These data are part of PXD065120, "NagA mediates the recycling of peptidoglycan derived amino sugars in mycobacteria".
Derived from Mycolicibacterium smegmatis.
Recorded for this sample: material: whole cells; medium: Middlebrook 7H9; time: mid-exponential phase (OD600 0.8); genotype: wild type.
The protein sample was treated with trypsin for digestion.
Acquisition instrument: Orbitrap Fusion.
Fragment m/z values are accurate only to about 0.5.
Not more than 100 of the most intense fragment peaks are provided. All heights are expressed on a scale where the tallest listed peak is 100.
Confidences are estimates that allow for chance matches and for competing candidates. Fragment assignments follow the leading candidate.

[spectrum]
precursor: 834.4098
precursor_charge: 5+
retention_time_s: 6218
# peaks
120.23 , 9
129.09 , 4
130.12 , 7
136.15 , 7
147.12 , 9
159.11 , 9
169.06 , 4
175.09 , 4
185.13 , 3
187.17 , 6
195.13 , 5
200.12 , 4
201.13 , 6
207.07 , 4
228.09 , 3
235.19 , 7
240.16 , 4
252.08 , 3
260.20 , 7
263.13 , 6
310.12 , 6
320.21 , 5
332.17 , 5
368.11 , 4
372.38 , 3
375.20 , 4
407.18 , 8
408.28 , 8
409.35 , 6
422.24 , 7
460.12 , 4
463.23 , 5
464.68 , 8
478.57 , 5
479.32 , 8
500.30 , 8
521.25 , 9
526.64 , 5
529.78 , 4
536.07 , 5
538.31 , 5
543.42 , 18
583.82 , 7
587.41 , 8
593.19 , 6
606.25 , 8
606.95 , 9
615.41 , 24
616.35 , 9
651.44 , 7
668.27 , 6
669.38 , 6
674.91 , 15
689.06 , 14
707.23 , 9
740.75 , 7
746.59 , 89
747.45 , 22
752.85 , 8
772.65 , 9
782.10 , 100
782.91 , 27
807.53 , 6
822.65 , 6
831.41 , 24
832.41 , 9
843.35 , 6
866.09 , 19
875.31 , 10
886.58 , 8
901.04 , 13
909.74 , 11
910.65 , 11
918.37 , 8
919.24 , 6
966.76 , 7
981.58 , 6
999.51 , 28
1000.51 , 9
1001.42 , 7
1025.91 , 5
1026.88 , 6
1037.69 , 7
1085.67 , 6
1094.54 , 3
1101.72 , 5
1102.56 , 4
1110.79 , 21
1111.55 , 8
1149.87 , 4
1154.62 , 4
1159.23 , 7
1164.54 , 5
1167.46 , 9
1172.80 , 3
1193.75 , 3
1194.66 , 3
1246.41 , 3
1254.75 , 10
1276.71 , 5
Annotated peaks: 147.12 is y1, 260.20 is y2, 407.18 is y3, 521.25 is y4, 668.27 is y5, 831.41 is y6, 999.51 is y8, 1276.71 is y10, 910.65 is y15++, 1167.46 is y20++, 195.13 is b2, 310.12 is b3, 843.35 is b7, 1085.67 is b9, 543.42 is b9++, 615.41 is b11++, 689.06 is b12++, 746.59 is b13++, 782.10 is b14++, 875.31 is b16++, 918.37 is b17++, 129.09 is y1-H2O, 707.23 is b20+++ or y11++, 1110.79 is y19++ or b21++, 120.23 is F immonium, 136.15 is Y immonium, 832.41 is y6 isotope, 1000.51 is y8 isotope
Best hit: HGDYRDVIESGFDAVSSIGLTEHIGVHNYPAYFNFLK
Assignment confidence: 0.99
Theoretical neutral mass: 4167.0126 Da | Intensity explained: 49% | Bond coverage: 19 of 36 | From protein: Cyclopropane fatty-acyl-phospholipid synthase (MSMEI_6119, I7FML1) | Location: 262-298 | Organism: Mycolicibacterium smegmatis | Neutral mass: 4167.013 Da | Order not fixed by the main ion series: H1-G2, Y4-V7, I8-E9, S10-G11, V15-S16, I18-E22, H23-H27, N28-Y29, P30-A31